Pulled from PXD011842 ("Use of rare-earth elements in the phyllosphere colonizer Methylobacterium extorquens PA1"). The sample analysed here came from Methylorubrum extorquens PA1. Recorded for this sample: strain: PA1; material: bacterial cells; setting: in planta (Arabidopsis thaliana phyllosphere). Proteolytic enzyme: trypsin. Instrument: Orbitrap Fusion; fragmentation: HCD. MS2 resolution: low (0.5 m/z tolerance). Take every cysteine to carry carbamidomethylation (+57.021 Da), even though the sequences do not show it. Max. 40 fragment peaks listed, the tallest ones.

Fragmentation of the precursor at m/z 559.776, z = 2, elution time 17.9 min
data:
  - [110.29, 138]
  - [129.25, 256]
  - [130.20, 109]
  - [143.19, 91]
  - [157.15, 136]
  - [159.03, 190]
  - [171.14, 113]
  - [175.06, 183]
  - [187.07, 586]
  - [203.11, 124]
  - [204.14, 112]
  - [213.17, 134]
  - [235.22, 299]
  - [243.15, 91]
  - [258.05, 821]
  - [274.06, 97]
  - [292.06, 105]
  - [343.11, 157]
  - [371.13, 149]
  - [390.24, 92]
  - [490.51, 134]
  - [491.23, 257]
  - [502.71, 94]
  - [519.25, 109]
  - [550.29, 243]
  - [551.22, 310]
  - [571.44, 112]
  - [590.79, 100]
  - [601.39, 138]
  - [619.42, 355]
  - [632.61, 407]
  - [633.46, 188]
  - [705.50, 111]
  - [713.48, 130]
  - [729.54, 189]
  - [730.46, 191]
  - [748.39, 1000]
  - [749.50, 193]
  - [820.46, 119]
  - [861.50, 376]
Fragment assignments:
175.06 → y1
390.24 → y3
491.23 → y4
619.42 → y5
748.39 → y6
861.50 → y7
187.07 → b2
258.05 → b3
371.13 → b4
729.54 → b7
157.15 → y1-H2O
601.39 → y5-H2O
159.03 → a2
343.11 → a4
749.50 → y6 isotope
Suggested sequence: DAAIEQTTNR
Match confidence: 0.99
Chemical formula: C44H75N15O19
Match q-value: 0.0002